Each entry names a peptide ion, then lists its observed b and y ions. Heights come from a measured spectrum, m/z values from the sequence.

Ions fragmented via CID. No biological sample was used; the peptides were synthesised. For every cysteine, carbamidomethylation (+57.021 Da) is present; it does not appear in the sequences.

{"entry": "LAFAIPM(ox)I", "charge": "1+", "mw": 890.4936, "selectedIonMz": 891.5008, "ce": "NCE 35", "mz": [279.137,376.190,403.234,489.274,516.318,560.311,613.371,707.380,760.406], "abundance": [1,100,5,3,13,1,1,2,5], "annotation": ["y2","y3","b4","y4","b5","y5","b6","y6","b7"]}

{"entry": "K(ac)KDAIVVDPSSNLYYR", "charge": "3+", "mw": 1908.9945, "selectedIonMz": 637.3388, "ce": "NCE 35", "mz": [243.140,338.182,349.216,398.750,414.235,456.263,485.272,500.248,501.246,504.790,548.306,557.762,591.822,598.356,607.296,614.330,648.843,656.830,697.424,705.385,713.372,728.373,748.891,786.917,796.493,815.405,868.449,870.452,902.437,911.520,999.489,1114.516,1213.585], "abundance": [2,7,7,19,1,66,1,100,17,6,10,41,4,15,18,6,3,4,35,10,3,7,1,10,24,6,6,3,7,51,49,13,2], "annotation": ["b4++","y2","b6++","b7++","b3","b8++","b4","y8++","y3","b9++","b10++","y9++","b11++","b5","y10++","y4","b12++","y11++","b6","b13++","y12++","y5","y13++","b14++","b7","y6","b15++","y15++","y7","b8","y8","y9","y10"]}

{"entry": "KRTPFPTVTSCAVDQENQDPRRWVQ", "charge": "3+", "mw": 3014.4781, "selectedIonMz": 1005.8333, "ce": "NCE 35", "mz": [372.717,386.251,421.243,483.304,542.786,558.314,588.325,599.807,630.372,664.329,723.382,727.425,728.358,780.896,785.871,828.473,835.406,841.479,844.925,870.924,909.446,927.541,956.506,966.468,994.456,1028.589,1030.497,1044.979,1088.010,1094.514,1115.621,1136.537,1193.564,1198.608,1214.587,1267.098,1275.651,1292.638,1315.624,1346.688,1366.148,1385.677,1435.212,1445.757,1455.709,1560.784,1817.885], "abundance": [1,1,100,1,1,2,5,10,3,3,3,3,69,10,3,2,2,59,3,5,7,3,13,6,10,1,2,3,60,2,1,2,9,1,5,1,2,1,21,2,9,9,1,3,4,41,4], "annotation": ["y5++","b3","y6++","b4","y8++","b10++","y4","y9++","b5","y10++","b13++","b6","y11++","b14++","y12++","b7","y13++","y6","b15++","y14++","b16++","b8","y7","b17++","y16++","b9","b18++","y17++","b19++","y18++","b10","b20++","y20++","y9","b21++","y21++","b11","b22++","y22++","b12","y23++","b23++","b24++","b13","y11","b14","b16"]}

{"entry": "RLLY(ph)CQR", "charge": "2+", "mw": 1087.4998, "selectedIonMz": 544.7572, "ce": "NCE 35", "mz": [175.119,270.192,303.178,313.657,383.277,393.672,410.165,457.701,463.208,466.707,626.306,706.238,786.337,819.322,914.395,932.406], "abundance": [26,43,12,3,62,4,2,3,25,7,71,45,33,100,72,78], "annotation": ["y1","b2","y2","b4++","b3","b5++","y5++","b6++","y3","y6++","b4","y4","b5","y5","b6","y6"]}

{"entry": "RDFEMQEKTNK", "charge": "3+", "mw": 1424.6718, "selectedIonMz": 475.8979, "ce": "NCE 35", "mz": [147.113,245.653,261.156,272.135,310.174,340.147,362.203,374.203,404.176,419.204,439.724,490.298,532.745,548.246,577.779,583.269,619.341,635.293,640.290,679.287,747.400,807.345,878.440,936.388,1064.483], "abundance": [3,3,5,5,2,3,12,3,2,15,60,9,2,100,4,10,26,3,33,32,10,10,2,11,2], "annotation": ["y1","y4++","y2","b2","y5++","b5++","y3","y6++","b6++","b3","y7++","y4","b8++","b4","y9++","b9++","y5","y10++","b10++","b5","y6","b6","y7","b7","b8"]}

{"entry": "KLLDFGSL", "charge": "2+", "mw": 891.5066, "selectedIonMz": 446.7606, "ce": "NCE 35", "mz": [132.102,219.134,242.186,276.155,337.697,355.270,381.213,423.224,470.297,538.251,617.366,651.335,674.387,761.419], "abundance": [15,15,12,18,3,74,18,56,53,71,35,24,24,100], "annotation": ["y1","y2","b2","y3","b6++","b3","b7++","y4","b4","y5","b5","y6","b6","b7"]}